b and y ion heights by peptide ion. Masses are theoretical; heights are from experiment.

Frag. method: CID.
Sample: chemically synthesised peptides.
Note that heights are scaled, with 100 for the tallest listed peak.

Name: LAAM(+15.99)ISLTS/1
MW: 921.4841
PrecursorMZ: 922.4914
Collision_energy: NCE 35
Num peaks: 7
403.20 4 b4
516.29 8 b5
603.32 9 b6
667.33 2 y6
716.40 37 b7
738.37 58 y7
817.45 100 b8

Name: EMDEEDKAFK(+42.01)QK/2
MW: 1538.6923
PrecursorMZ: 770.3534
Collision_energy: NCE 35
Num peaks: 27
261.09 1 b2
275.17 10 y2
376.12 3 b3
396.24 6 y6^2
445.28 43 y3
453.76 9 y7^2
505.16 6 b4
518.28 9 y8^2
582.80 70 y9^2
592.35 68 y4
633.27 3 b10^2
634.20 8 b5
640.31 73 y10^2
663.38 100 y5
697.30 6 b11^2
705.83 60 y11^2
749.23 24 b6
791.48 99 y6
877.32 10 b7
906.50 74 y7
948.36 25 b8
1035.55 44 y8
1095.43 33 b9
1164.59 19 y9
1265.54 28 b10
1279.62 23 y10
1393.59 27 b11

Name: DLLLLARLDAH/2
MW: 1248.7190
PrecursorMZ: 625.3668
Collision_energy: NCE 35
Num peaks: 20
227.11 29 y2
229.12 21 b2
341.69 4 y6^2
342.20 41 b3
398.23 5 y7^2
454.80 19 b8^2
455.29 31 b4
511.31 44 y9^2
512.31 10 b9^2
547.83 4 b10^2
567.85 18 y10^2
568.37 28 b5
611.33 22 y5
639.41 3 b6
682.36 57 y6
795.51 77 b7
908.59 53 b8
1021.62 8 y9
1023.62 100 b9
1094.66 73 b10

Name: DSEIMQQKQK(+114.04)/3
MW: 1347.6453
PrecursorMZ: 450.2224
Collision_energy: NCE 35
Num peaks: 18
203.07 13 b2
259.16 3 y3^2
261.16 9 y1
323.19 4 y4^2
332.11 14 b3
387.22 18 y5^2
389.21 7 y2
445.19 2 b4
452.74 3 y6^2
480.73 5 b8^2
509.28 66 y7^2
517.31 12 y3
544.76 5 b9^2
573.80 100 y8^2
576.23 5 b5
617.32 20 y9^2
645.37 9 y4
773.43 2 y5

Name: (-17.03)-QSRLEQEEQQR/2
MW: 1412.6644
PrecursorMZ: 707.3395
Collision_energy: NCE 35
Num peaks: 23
303.18 13 y2
355.17 20 b3
363.18 1 b6^2
409.19 1 y6^2
427.70 2 b7^2
431.24 63 y3
468.26 14 b4
492.23 3 b8^2
530.26 2 y8^2
560.28 97 y4
597.30 93 b5
608.31 9 y9^2
620.28 9 b10^2
651.82 2 y10^2
689.32 66 y5
725.36 32 b6
817.38 73 y6
854.40 88 b7
946.42 31 y7
983.44 100 b8
1059.51 30 y8
1111.50 38 b9
1239.56 39 b10

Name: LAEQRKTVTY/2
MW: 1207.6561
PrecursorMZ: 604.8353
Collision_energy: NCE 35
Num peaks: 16
185.13 9 b2
283.13 36 y2
414.24 18 b7^2
442.23 9 b4
448.25 45 y7^2
463.77 55 b8^2
512.77 36 y8^2
514.30 100 b9^2
548.29 45 y9^2
598.33 9 b5
726.43 55 b6
767.44 9 y6
827.47 27 b7
895.50 18 y7
926.54 55 b8
1024.54 9 y8

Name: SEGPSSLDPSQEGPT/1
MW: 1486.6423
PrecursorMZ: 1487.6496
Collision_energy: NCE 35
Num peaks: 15
531.24 2 y5
618.27 1 y6
658.30 2 b7
715.33 100 y7
773.33 9 b8
830.35 25 y8
870.38 1 b9
943.44 5 y9
957.42 7 b10
1030.47 9 y10
1085.47 22 b11
1117.50 2 y11
1214.52 83 b12
1271.54 96 b13
1368.59 5 b14

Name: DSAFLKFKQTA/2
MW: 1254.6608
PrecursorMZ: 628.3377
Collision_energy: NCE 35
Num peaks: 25
191.10 9 y2
203.07 4 b2
274.10 27 b3
319.16 11 y3
361.71 1 y6^2
405.21 2 b7^2
418.26 4 y7^2
421.17 37 b4
447.26 25 y4
469.26 1 b8^2
491.79 33 y8^2
527.31 34 y9^2
533.29 43 b9^2
534.26 63 b5
570.82 62 y10^2
583.81 29 b10^2
594.32 57 y5
662.35 8 b6
722.42 100 y6
809.42 42 b7
835.50 83 y7
937.51 72 b8
982.57 30 y8
1053.61 6 y9
1065.57 25 b9

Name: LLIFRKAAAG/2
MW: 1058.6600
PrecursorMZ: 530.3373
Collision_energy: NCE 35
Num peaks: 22
218.11 4 y3
227.18 35 b2
287.18 2 y6^2
289.15 2 y4
322.22 1 b5^2
340.26 6 b3
360.71 9 y7^2
386.27 2 b6^2
417.25 100 y5
421.78 17 b7^2
457.30 57 b8^2
473.80 33 y9^2
487.33 9 b4
492.82 74 b9^2
573.35 10 y6
643.43 8 b5
720.42 61 y7
771.52 13 b6
833.50 72 y8
842.56 21 b7
913.60 7 b8
946.58 3 y9

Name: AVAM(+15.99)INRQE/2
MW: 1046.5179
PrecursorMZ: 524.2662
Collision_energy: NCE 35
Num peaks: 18
171.11 6 b2
242.15 8 b3
276.12 12 y2
330.18 2 y5^2
386.71 8 b7^2
389.19 14 b4
432.22 22 y3
439.21 76 y7^2
450.74 90 b8^2
488.75 27 y8^2
502.27 100 b5
546.26 35 y4
616.31 22 b6
659.35 31 y5
772.41 27 b7
806.38 22 y6
877.42 22 y7
900.47 22 b8

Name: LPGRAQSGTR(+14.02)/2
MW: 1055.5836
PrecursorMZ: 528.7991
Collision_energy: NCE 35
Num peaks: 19
189.13 26 y1
211.14 4 b2
268.17 3 b3
290.18 3 y2
312.18 3 b6^2
347.20 16 y3
395.22 28 y7^2
424.27 100 b4
434.24 31 y4
472.26 37 y9^2
495.30 10 b5
562.29 13 y5
623.36 15 b6
633.33 81 y6
710.39 6 b7
767.42 8 b8
789.43 1 y7
846.45 8 y8
868.46 50 b9